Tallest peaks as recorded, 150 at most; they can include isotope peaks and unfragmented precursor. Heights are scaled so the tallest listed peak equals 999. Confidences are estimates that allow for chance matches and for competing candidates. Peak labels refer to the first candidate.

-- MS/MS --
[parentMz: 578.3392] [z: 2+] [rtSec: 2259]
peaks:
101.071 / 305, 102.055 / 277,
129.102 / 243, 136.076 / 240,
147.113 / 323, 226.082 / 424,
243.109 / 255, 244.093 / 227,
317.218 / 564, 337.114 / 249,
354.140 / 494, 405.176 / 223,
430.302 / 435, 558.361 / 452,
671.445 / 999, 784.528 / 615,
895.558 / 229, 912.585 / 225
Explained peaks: 147.113 (y1+ +K), 317.218 (y3+ +GL), 430.302 (y4+ +I), 558.361 (y5+ +Q), 671.445 (y6+ +L), 784.528 (y7+ +L), 912.585 (y8+ +Q), 244.093 (b2+ +EN), 129.102 (y1-H2O+), 895.558 (y8-NH3+), 226.082 (b2-H2O+), 354.140 (b3-H2O+), 102.055 (a1+), 243.109 (NQ internal), 101.071 (Imm-Q)
Assignment: ENQLLQIGLK
Match confidence: confident
Mods: none | Formula: C51H90N14O16 | Monoisotopic mass: 1154.6659 Da | Precursor mass error: -1.8 ppm | Share of listed intensity explained: 89% | Species: Homo sapiens | Termini: one end was not made by the enzyme | Stretches of unproven order: E1-N2, G8-L9

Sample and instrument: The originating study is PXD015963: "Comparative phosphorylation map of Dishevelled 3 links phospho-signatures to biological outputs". Organism of origin: Homo sapiens. Proteins were proteolysed with trypsin. Acquisition details: instrument LTQ Orbitrap Elite, fragmentation HCD.